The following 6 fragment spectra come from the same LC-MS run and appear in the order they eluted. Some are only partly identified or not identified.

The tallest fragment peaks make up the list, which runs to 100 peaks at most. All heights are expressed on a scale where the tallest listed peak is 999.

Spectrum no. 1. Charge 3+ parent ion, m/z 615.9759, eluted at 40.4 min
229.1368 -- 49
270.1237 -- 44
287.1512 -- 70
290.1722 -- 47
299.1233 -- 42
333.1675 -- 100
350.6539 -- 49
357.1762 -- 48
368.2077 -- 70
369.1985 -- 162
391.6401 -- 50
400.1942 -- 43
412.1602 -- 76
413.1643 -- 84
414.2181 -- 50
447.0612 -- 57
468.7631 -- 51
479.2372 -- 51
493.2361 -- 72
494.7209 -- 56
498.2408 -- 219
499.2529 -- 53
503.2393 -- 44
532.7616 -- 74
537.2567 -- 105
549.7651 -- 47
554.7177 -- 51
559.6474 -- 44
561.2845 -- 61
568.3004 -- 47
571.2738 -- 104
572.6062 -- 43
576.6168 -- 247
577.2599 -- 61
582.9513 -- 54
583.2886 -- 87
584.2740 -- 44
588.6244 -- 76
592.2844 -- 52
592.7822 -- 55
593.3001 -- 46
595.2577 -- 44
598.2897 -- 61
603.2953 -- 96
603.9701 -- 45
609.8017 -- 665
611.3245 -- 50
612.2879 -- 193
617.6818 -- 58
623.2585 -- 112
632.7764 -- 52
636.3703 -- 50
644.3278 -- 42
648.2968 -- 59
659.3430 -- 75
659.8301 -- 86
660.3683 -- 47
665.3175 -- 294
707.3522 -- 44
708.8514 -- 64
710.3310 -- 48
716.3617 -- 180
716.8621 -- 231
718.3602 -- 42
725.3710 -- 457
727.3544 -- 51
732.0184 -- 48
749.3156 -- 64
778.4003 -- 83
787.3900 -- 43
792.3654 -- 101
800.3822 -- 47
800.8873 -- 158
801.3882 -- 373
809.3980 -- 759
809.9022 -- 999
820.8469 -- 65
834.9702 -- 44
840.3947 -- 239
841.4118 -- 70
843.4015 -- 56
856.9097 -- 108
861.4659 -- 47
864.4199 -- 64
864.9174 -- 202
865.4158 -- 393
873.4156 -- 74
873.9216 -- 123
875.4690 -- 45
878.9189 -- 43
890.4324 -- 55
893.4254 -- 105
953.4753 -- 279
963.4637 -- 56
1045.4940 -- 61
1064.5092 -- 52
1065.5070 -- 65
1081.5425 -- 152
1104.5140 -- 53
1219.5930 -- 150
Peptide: VQ[Deamidated]WNVHQLDLNEGHR [80%]; alternatively VQWN[Deamidated]VHQLDLNEGHR [15%]
Too few site-determining ions to place the modification firmly.
Fragment annotation (best match): 357.1762 int(QLD), 369.1985 y(3), 479.2372 int(NVHQ), 498.2408 y(4), 532.7616 y(9)-NH3²⁺, 537.2567 int(WNVH), 582.9513 y(14)³⁺, 583.2886 y(14)³⁺+i, 595.2577 y(5)-NH3, 609.8017 y(10)²⁺, 612.2879 y(5), 659.3430 y(11)²⁺, 707.3522 y(6)-H2O, 716.3617 y(12)²⁺, 716.8621 y(12)²⁺+i, 725.3710 y(6), 800.3822 y(13)-H2O²⁺, 800.8873 y(13)-NH3²⁺, 809.3980 y(13)²⁺, 809.9022 y(13)²⁺+i, 840.3947 y(7), 864.9174 y(14)-H2O²⁺, 865.4158 y(14)-NH3²⁺, 873.9216 y(14)²⁺, 893.4254 b(7), 953.4753 y(8), 1064.5092 y(9)-NH3, 1065.5070 y(9)-NH3+i, 1081.5425 y(9), 1104.5140 b(9)-NH3

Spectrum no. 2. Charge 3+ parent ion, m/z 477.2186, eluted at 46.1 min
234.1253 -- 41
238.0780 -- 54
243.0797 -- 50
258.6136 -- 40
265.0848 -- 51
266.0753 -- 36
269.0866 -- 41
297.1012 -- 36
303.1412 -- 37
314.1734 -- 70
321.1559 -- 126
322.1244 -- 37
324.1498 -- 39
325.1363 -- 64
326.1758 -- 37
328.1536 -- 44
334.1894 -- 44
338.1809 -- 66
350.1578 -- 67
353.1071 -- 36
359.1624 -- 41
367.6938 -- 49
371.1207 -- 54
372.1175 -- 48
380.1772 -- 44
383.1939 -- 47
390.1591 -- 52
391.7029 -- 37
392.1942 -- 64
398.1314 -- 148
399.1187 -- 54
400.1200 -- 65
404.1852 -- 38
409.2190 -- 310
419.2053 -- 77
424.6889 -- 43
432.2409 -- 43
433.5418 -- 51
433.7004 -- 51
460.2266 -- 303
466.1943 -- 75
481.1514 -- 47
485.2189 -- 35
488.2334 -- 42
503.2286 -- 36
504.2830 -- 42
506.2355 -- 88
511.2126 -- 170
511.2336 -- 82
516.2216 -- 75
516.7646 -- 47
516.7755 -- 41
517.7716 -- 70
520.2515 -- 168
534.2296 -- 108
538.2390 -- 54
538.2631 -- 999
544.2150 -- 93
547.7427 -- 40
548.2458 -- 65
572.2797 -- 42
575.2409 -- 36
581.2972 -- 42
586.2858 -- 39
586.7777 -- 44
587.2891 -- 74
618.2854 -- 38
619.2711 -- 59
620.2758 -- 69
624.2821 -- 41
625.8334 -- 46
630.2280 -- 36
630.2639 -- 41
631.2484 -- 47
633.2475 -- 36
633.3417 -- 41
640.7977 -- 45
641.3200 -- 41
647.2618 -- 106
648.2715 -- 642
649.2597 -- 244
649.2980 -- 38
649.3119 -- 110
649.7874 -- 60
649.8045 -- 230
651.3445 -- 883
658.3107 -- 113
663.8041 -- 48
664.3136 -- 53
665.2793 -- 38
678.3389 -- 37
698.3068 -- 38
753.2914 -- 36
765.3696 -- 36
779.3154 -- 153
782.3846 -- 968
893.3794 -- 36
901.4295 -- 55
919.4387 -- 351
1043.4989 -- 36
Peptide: D[Dehydrated]NGELHMIEAYR [55%]; alternatively DNGE[Dehydrated]LHMIEAYR [35%]
Too few site-determining ions to place the modification firmly.
Fragment annotation (best match): 269.0866 b(3), 321.1559 y(2)-NH3, 326.1758 y(5)²⁺, 338.1809 y(2), 390.1591 b(7)²⁺, 391.7029 y(6)²⁺, 392.1942 y(3)-NH3, 398.1314 b(4), 409.2190 y(3), 460.2266 y(7)²⁺, 511.2126 b(5), 511.2336 int(ELHM), 516.7646 y(8)²⁺, 520.2515 y(4)-H2O, 538.2631 y(4), 572.2797 y(9)-H2O²⁺, 581.2972 y(9)²⁺, 619.2711 b(11)-H2O²⁺, 620.2758 a(6), 630.2639 b(6)-H2O, 631.2484 b(6)-NH3, 633.3417 y(5)-H2O, 648.2715 b(6), 651.3445 y(5), 658.3107 y(11)-NH3²⁺, 765.3696 y(6)-NH3, 779.3154 b(7), 782.3846 y(6), 901.4295 y(7)-H2O, 919.4387 y(7)

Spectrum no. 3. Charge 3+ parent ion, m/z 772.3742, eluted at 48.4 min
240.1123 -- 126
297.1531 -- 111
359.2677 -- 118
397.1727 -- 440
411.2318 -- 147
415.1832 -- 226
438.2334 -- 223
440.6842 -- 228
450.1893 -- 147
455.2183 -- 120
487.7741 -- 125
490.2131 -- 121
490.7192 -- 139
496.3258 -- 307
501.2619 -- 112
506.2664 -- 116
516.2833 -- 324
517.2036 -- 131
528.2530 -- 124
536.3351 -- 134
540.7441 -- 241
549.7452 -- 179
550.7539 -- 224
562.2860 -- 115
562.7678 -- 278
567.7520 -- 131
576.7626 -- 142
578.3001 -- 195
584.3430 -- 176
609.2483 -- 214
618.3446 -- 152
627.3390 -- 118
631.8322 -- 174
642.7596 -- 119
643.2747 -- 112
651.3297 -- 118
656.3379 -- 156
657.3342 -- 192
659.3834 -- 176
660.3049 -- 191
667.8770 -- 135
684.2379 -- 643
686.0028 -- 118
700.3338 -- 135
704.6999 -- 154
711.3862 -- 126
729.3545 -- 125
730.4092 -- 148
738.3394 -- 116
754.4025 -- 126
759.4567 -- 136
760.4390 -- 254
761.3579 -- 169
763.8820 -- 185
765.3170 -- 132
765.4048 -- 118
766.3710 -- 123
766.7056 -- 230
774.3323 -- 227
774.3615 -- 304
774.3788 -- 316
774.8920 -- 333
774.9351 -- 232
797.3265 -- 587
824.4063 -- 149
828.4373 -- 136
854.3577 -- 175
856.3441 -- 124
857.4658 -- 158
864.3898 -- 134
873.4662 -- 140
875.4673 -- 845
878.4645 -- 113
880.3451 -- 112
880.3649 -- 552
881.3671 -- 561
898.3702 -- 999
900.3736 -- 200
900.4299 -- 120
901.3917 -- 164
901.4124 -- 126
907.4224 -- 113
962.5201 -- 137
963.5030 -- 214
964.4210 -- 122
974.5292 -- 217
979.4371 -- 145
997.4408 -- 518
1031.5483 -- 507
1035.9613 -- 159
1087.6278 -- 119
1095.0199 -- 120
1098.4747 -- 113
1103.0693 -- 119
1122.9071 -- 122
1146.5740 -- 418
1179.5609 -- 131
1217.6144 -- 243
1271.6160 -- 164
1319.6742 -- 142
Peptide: C[Carbamidomethyl]VHGDDITVTADGVDTYHIVK [99%]
Calculated mass: 2314.0900 Da
Share of listed intensity explained: 50%
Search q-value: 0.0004
Fragment annotation: 359.2677 y(3), 397.1727 b(3), 438.2334 y(7)²⁺, 440.6842 b(8)-H2O²⁺, 487.7741 y(8)²⁺, 490.2131 b(9)-H2O²⁺, 490.7192 b(9)-H2O²⁺+i, 496.3258 y(4), 516.2833 y(9)²⁺, 517.2036 int(DTYH), 540.7441 b(10)-H2O²⁺, 549.7452 b(10)²⁺, 651.3297 y(12)-NH3²⁺, 659.3834 y(5), 684.2379 b(6), 686.0028 y(19)³⁺, 760.4390 y(6), 766.3710 parent-H2O³⁺, 766.7056 parent-NH3³⁺, 797.3265 b(7), 857.4658 y(7)-H2O, 875.4673 y(7), 880.3649 b(8)-H2O, 881.3671 b(8)-H2O+i, 898.3702 b(8), 901.3917 b(17)-H2O²⁺, 974.5292 y(8), 979.4371 b(9)-H2O, 997.4408 b(9), 1031.5483 y(9), 1098.4747 b(10), 1146.5740 y(10), 1217.6144 y(11)

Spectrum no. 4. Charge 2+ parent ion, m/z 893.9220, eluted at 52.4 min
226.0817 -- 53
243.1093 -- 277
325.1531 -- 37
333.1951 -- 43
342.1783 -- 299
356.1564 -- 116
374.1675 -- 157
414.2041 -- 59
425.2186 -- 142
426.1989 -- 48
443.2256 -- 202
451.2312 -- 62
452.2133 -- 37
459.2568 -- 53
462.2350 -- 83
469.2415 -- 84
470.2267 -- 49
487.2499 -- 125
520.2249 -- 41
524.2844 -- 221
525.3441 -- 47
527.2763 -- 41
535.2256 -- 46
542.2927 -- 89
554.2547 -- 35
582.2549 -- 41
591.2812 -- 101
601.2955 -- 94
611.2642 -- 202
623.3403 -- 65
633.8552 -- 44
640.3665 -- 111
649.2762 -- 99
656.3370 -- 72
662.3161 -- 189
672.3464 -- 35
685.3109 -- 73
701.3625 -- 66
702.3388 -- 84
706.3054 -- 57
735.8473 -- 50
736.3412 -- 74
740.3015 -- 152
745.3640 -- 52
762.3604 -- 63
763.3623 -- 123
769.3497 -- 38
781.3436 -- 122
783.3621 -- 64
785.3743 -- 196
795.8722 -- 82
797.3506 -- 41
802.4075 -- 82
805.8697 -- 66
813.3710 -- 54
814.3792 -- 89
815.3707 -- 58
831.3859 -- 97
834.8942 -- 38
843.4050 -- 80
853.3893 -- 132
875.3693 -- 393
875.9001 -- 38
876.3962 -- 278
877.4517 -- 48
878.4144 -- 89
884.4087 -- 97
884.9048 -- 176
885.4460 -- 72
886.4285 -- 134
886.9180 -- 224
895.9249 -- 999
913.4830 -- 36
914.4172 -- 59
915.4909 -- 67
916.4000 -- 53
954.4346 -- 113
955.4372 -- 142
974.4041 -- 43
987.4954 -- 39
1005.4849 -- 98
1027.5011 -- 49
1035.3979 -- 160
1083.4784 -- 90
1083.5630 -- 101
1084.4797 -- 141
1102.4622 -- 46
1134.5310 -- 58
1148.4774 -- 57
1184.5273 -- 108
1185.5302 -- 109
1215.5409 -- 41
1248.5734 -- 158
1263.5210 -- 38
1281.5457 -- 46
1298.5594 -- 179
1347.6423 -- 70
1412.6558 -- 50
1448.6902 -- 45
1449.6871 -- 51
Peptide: TDVGPTIQHMWDEEK as its M+1 isotope [70%]
Fragment annotation: 452.2133 b(5)-H2O, 470.2267 b(5), 520.2249 y(4), 706.3054 y(5), 785.3743 y(13)²⁺, 884.4087 parent-H2O²⁺, 884.9048 parent-NH3²⁺, 974.4041 y(7), 1102.4622 y(8), 1215.5409 y(9), 1248.5734 b(11)-H2O

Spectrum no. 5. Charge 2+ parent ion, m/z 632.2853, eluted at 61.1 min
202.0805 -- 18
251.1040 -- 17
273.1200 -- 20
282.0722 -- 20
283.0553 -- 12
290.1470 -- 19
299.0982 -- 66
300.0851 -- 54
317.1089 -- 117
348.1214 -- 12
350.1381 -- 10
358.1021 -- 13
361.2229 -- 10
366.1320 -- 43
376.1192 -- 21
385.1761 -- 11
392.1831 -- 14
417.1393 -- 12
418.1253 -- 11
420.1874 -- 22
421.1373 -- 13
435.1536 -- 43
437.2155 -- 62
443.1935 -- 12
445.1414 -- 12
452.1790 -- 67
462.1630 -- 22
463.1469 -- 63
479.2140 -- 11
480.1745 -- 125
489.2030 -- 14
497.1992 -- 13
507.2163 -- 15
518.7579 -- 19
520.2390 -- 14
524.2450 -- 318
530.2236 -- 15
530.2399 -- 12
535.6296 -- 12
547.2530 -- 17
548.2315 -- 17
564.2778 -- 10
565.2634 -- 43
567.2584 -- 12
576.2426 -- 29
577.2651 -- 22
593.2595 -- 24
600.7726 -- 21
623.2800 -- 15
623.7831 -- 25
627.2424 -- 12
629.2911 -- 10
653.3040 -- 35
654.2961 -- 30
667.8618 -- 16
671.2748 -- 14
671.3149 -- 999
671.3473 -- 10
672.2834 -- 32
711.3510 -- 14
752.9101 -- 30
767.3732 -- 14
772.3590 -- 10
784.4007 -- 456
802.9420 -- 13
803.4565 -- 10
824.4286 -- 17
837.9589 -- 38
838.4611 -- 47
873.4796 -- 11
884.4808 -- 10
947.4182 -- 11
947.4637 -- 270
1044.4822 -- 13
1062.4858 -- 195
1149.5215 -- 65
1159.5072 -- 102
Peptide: unknown

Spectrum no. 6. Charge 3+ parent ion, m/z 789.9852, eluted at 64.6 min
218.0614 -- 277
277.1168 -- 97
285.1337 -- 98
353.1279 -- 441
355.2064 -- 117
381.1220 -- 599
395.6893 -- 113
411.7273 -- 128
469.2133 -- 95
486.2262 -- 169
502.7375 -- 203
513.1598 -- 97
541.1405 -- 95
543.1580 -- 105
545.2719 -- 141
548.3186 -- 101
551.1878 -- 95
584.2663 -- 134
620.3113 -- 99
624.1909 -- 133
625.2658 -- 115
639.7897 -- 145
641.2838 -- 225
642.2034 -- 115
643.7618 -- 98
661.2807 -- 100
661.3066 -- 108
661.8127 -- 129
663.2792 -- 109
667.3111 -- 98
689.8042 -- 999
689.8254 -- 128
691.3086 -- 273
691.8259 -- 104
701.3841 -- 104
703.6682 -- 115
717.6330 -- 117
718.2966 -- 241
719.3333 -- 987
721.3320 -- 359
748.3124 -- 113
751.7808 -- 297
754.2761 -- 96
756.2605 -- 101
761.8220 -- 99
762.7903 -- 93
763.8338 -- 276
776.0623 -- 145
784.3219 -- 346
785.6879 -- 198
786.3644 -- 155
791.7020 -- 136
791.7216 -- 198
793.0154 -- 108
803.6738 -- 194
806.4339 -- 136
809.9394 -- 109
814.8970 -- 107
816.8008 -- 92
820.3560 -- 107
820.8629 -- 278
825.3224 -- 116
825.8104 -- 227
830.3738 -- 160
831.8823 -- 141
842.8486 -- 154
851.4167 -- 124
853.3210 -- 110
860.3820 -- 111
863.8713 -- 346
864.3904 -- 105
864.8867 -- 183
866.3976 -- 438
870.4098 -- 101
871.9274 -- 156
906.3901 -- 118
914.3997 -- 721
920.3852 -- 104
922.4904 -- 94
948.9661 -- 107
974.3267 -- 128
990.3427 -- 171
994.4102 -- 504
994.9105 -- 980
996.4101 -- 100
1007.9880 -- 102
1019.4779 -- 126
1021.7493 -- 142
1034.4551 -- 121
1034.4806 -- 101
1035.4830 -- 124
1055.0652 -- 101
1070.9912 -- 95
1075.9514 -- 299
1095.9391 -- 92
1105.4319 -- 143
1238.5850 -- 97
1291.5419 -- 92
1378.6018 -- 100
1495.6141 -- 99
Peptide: C[Carbamidomethyl]GYC[Carbamidomethyl]TSNFPDYHFPC[Carbamidomethyl]MVGR [99%]
Calculated mass: 2366.9330 Da
Share of listed intensity explained: 46%
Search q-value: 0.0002
Fragment annotation: 218.0614 b(2), 353.1279 a(3), 381.1220 b(3), 624.1909 b(5)-H2O, 641.2838 y(10)²⁺, 642.2034 b(5), 663.2792 y(16)³⁺, 689.8042 y(11)²⁺, 717.6330 y(17)³⁺, 719.3333 y(6), 751.7808 b(12)²⁺, 784.3219 parent-NH3³⁺, 816.8008 b(13)-NH3²⁺, 820.3560 y(13)²⁺, 825.3224 b(13)²⁺, 863.8713 y(14)²⁺, 866.3976 y(7), 914.3997 y(15)²⁺, 990.3427 b(8), 994.4102 y(16)²⁺, 994.9105 y(16)²⁺+i, 1075.9514 y(17)²⁺, 1095.9391 y(18)-NH3²⁺, 1378.6018 y(11)

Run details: Sample origin: Adineta vaga. Bdelloid rotifer Adineta vaga was exposed to X-ray radiation and its soluble proteome was compared with non-irradiated animals at several times after irradiation. The aim was to find proteins induced by ionizing radiation, such as a horizontally acquired DNA ligase. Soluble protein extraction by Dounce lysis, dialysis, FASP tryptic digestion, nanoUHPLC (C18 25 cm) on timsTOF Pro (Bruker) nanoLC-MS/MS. Sample details: material: whole animal soluble protein extract. Proteolysis was carried out with trypsin. Tandem mass spectra were obtained on timsTOF Pro.